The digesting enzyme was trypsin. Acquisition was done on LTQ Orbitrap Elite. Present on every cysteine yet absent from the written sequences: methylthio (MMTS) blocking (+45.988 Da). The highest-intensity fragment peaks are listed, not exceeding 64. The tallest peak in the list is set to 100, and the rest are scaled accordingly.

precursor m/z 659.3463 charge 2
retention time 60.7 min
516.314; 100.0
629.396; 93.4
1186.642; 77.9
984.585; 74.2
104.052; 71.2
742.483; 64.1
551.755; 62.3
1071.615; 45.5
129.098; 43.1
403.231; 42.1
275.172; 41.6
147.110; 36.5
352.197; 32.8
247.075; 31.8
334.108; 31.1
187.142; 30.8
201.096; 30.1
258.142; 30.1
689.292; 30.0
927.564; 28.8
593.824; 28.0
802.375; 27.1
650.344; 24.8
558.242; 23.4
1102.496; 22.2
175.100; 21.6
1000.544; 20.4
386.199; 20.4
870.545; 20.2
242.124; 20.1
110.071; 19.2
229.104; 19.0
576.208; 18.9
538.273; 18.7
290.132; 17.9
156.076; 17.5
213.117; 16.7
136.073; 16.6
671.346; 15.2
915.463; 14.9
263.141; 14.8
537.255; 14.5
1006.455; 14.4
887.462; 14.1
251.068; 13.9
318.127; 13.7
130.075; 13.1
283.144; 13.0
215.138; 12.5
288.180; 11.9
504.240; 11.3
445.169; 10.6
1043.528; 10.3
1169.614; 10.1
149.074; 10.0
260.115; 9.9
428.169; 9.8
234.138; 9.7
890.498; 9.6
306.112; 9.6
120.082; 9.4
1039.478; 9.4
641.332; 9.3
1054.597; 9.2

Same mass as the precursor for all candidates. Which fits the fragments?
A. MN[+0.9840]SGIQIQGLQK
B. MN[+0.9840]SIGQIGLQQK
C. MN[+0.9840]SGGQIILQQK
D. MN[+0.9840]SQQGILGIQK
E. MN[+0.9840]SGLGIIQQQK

C
Matched b and y ions per candidate: 10 for A, 13 for B, 18 for C, 9 for D and 12 for E.

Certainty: confident
Assignments: imm(M) = 104.052, b2 = 247.075, y2-17 = 258.142, y2 = 275.172, a3 = 306.112, b3 = 334.108, y3-17 = 386.199, y3 = 403.231, y4 = 516.314, b6 = 576.208, y11^2 = 593.824, y5 = 629.396, prec-18^2 = 650.344, b7 = 689.292, y6 = 742.483, b8 = 802.375, y7 = 870.545, a9 = 887.462, b9 = 915.463, y8 = 927.564, y9 = 984.585, b10 = 1043.528, y10-17 = 1054.597, y10 = 1071.615, y11-17 = 1169.614, y11 = 1186.642